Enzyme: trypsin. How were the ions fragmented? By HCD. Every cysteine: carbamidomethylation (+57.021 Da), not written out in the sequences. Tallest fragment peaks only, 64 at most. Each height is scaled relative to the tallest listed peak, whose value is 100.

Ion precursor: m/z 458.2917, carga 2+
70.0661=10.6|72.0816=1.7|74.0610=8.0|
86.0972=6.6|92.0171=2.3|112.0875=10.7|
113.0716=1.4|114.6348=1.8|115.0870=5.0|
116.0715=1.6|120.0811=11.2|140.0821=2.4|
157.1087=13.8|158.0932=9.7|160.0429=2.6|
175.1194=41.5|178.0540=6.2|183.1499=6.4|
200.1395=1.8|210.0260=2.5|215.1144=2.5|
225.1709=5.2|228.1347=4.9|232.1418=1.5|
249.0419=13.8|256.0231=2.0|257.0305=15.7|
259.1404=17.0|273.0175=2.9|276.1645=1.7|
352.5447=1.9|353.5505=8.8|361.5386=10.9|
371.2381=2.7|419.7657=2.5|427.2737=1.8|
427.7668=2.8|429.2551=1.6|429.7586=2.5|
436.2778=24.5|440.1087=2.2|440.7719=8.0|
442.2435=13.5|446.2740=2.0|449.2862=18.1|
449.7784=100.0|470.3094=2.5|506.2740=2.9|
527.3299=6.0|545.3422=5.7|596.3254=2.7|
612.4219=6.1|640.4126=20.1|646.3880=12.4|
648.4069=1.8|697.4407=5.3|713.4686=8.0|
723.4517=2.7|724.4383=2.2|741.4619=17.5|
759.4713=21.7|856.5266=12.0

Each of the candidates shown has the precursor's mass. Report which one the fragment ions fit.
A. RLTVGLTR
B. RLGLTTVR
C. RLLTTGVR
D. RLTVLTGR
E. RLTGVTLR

A fits best.

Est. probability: 0.99
Peak assignments: 175.1194 is y1, 276.1645 is y2, 446.2740 is y4, 545.3422 is y5, 646.3880 is y6, 759.4713 is y7, 371.2381 is b3, 470.3094 is b4, 527.3299 is b5, 640.4126 is b6, 741.4619 is b7, 157.1087 is y1-H2O, 158.0932 is y1-NH3, 259.1404 is y2-NH3, 723.4517 is b7-H2O, 724.4383 is b7-NH3, 612.4219 is a6, 713.4686 is a7, 449.2862 is p-H2O++, 449.7784 is p-NH3++, 72.0816 is Imm-V, 74.0610 is Imm-T, 86.0972 is Imm-L/I, 112.0875 is Imm-R-NH3